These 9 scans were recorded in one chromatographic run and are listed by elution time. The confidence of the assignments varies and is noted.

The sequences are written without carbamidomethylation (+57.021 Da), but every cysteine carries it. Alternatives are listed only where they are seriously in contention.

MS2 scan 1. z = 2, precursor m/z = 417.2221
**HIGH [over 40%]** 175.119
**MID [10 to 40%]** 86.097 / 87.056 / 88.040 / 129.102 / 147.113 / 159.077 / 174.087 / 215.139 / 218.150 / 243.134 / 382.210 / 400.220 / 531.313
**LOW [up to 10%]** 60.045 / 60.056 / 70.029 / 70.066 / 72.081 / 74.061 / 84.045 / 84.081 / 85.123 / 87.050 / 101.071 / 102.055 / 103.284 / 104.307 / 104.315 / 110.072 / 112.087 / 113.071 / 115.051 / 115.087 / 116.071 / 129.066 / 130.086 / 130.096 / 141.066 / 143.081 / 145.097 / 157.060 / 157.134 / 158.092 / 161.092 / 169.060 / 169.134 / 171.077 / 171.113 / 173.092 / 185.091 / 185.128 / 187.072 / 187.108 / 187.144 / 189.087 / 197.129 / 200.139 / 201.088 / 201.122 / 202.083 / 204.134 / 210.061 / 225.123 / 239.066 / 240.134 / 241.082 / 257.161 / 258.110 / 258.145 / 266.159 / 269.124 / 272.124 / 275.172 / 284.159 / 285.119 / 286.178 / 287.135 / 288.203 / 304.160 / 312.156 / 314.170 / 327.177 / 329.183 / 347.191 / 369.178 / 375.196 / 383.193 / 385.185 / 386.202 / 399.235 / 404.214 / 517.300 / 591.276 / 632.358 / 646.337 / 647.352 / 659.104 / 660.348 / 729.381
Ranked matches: none found

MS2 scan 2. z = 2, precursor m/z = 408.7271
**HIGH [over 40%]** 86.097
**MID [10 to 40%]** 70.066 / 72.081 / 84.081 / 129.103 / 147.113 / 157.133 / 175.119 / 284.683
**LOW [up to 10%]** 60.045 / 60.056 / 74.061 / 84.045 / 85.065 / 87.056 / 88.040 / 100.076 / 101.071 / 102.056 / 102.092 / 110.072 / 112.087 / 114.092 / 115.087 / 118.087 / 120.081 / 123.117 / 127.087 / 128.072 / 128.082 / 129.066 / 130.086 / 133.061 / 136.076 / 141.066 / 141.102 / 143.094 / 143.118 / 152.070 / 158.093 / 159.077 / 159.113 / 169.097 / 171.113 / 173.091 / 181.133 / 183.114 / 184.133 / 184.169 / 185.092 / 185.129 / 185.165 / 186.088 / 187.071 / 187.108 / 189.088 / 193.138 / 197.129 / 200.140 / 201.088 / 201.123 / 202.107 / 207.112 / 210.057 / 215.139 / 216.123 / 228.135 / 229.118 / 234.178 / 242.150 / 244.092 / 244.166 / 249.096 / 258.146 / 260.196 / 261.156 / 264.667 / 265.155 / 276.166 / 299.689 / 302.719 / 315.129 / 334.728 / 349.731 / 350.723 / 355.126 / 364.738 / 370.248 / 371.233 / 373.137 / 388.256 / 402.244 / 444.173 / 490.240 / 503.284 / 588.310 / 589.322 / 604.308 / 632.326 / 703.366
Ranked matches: {"LAEDQLK": "95%"}
PTMs: none
Chemical formula: C35H61N9O13
Calculated monoisotopic mass: 815.4389 Da
Assigned peaks: {"L/I immonium": 86.097, "y1+": 147.113, "a2+": 157.133, "y1-H2O+": 129.103, "K-NH3 immonium": 84.081, "y6+": 703.366, "y1-NH3+": 130.086, "Q immonium": 101.071, "b2+": 185.129, "y5+": 632.326, "E-H2O immonium": 84.045, "E immonium": 102.056, "y2+": 260.196, "internal EDQ": 373.137, "internal EDQ-H2O": 355.126, "y4+": 503.284, "D immonium": 88.040, "y3+": 388.256, "internal AEDQ": 444.173, "y3-H2O+": 370.248, "y3-NH3+": 371.233}

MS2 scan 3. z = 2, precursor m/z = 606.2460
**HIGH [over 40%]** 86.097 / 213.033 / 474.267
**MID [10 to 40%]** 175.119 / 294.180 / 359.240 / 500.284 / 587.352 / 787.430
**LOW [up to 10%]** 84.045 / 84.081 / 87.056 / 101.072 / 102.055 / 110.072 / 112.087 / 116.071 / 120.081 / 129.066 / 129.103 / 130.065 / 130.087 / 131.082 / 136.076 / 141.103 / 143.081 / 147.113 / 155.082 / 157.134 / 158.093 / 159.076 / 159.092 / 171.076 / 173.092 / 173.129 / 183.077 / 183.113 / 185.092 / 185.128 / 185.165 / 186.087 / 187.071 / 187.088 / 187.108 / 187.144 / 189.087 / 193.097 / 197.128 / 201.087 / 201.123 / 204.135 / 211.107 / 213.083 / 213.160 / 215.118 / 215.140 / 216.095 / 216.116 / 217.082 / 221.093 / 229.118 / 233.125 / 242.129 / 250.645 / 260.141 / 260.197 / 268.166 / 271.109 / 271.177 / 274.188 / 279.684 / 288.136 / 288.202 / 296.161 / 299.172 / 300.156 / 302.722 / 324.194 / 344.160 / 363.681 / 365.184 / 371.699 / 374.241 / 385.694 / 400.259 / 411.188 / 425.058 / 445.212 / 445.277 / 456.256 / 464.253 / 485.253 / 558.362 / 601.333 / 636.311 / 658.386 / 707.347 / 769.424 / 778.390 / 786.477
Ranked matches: no confident match

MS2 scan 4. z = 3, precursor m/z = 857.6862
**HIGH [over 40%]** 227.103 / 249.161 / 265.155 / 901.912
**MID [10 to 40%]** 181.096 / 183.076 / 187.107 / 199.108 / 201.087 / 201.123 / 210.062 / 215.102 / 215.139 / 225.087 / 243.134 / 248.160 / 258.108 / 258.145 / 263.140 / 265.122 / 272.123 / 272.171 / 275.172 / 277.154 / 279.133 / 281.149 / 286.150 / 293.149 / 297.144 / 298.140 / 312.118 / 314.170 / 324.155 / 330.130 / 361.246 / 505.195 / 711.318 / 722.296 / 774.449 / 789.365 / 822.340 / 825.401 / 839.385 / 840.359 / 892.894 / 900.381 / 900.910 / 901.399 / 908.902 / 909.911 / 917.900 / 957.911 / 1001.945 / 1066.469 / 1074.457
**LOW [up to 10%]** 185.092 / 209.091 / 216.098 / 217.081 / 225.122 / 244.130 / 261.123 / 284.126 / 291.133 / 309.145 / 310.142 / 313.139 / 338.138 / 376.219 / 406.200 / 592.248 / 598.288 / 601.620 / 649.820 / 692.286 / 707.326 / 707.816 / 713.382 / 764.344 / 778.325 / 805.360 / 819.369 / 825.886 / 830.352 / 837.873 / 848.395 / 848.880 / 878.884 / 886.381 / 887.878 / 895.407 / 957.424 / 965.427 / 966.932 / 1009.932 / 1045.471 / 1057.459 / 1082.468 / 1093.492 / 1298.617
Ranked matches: unassigned

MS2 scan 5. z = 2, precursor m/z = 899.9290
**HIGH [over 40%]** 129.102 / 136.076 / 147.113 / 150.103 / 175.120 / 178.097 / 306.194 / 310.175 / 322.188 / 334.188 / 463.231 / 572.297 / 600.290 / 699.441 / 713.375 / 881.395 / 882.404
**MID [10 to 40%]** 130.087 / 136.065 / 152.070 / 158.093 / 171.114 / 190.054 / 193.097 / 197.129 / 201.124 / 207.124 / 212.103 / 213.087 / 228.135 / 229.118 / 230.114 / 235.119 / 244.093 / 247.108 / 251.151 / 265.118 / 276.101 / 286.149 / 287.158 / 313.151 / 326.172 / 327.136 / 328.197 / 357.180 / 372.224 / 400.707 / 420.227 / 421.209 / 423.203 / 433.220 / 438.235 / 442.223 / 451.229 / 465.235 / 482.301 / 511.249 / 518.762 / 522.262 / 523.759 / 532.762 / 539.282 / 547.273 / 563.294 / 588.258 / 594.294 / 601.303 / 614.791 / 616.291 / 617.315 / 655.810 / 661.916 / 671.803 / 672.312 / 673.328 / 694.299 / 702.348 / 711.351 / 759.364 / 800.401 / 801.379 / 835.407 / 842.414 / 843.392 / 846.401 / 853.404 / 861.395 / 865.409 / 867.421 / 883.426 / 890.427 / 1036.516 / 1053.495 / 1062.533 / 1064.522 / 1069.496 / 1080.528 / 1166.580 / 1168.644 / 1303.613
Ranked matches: none found

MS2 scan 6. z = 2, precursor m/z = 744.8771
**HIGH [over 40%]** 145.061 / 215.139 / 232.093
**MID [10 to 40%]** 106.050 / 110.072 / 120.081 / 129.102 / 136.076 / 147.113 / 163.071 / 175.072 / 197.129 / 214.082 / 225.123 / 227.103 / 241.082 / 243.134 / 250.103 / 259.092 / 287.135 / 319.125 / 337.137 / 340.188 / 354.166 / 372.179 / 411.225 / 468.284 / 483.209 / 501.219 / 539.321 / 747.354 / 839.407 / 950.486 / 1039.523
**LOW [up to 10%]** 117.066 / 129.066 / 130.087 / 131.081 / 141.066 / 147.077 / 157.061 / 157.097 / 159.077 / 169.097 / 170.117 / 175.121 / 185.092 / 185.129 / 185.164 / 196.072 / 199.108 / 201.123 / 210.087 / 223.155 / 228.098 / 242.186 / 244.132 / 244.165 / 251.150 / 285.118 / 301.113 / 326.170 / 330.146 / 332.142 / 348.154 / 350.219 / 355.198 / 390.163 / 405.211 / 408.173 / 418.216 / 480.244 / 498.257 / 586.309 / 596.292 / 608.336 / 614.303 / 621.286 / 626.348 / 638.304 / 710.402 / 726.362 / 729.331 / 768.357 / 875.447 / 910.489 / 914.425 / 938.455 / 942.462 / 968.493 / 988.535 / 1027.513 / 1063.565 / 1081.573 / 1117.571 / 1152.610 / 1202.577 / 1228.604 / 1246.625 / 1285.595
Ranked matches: {"LEELEEIDLSGNK": "35%", "LEEELEIDLSGNK": "35%"}
The order of two neighbouring residues is in doubt.
Assigned peaks (first sequence): {"a2+": 215.139, "b2+": 243.134, "y1-H2O+": 129.102, "b3-H2O+": 354.166, "internal EELE": 501.219, "b3+": 372.179, "b2-H2O+": 225.123, "y1+": 147.113, "y8+": 875.447, "b5+": 614.303, "y1-NH3+": 130.087, "b5-H2O+": 596.292, "y11+": 1246.625, "y4+": 405.211, "a5+": 586.309, "y10+": 1117.571, "y2-NH3+": 244.132, "b11+": 1228.604}

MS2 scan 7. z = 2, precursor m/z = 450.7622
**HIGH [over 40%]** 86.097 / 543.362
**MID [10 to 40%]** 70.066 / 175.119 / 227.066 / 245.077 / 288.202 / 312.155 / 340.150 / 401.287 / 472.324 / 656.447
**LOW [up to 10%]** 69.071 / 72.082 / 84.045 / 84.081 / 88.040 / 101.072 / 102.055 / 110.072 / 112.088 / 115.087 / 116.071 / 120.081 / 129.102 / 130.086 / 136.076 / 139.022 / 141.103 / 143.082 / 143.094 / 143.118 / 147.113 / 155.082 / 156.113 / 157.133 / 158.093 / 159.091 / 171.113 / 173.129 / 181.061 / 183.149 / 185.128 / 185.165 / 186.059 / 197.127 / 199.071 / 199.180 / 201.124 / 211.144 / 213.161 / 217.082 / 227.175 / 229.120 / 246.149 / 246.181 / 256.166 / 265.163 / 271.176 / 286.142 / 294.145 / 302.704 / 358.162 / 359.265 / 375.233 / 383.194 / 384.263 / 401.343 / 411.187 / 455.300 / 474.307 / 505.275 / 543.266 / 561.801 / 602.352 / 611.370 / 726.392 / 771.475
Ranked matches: {"EDIAALLR": "98%"}
PTMs: none
Chemical formula: C39H69N11O13
Calculated monoisotopic mass: 899.5076 Da
Assigned peaks: {"L/I immonium": 86.097, "y5+": 543.362, "y4+": 472.324, "y1+": 175.119, "b2+": 245.077, "y3+": 401.287, "b2-H2O+": 227.066, "y6+": 656.447, "b3-H2O+": 340.150, "y2+": 288.202, "a1+": 102.055, "a2+": 217.082, "y2-NH3+": 271.176, "b4-H2O+": 411.187, "internal IAA": 256.166, "internal IA": 185.128, "internal DI-CO": 201.124, "E-H2O immonium": 84.045, "internal IA-CO": 157.133, "y7+": 771.475, "y1-NH3+": 158.093, "internal AA-CO": 115.087, "internal DI": 229.120, "b3+": 358.162, "R-NH3 immonium": 112.088, "D immonium": 88.040, "y3-NH3+": 384.263, "internal LL-CO": 199.180, "internal AA": 143.082, "y4-NH3+": 455.300, "internal LL": 227.175}

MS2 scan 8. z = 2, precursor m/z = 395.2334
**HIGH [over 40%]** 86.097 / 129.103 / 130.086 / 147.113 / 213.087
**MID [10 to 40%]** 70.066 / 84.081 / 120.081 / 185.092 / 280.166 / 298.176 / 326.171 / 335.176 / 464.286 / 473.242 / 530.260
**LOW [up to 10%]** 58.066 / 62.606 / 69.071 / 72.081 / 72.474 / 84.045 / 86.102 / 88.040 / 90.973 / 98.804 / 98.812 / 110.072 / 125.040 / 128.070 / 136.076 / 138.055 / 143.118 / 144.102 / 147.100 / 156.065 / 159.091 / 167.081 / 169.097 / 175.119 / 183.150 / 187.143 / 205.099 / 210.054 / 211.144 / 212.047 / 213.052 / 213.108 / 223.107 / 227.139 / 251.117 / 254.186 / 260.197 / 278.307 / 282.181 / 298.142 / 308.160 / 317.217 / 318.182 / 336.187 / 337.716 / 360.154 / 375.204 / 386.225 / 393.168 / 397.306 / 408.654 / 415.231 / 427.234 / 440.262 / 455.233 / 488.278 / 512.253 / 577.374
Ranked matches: unassigned

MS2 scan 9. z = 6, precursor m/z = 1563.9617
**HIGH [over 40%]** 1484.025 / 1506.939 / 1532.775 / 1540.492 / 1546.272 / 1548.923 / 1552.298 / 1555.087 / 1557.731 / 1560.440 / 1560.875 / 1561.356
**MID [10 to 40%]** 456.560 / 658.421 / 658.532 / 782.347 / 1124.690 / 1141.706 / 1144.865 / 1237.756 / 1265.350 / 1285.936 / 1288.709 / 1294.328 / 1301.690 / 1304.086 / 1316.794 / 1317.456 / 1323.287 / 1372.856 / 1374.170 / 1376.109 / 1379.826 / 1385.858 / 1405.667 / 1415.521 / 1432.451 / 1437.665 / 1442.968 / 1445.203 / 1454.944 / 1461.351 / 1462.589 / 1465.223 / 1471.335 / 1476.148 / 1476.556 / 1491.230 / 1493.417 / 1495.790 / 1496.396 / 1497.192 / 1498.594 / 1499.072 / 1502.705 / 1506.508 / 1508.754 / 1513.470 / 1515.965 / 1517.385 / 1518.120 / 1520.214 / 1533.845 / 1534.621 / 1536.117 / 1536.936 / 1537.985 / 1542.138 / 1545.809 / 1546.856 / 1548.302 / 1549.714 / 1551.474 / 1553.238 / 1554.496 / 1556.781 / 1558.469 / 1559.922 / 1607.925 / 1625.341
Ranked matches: unassigned

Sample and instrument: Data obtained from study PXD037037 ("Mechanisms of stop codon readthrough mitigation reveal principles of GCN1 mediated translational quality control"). Species listed for the study: Caenorhabditis elegans and Homo sapiens. Digestion was done with trypsin. Measured on Q Exactive HF (HCD).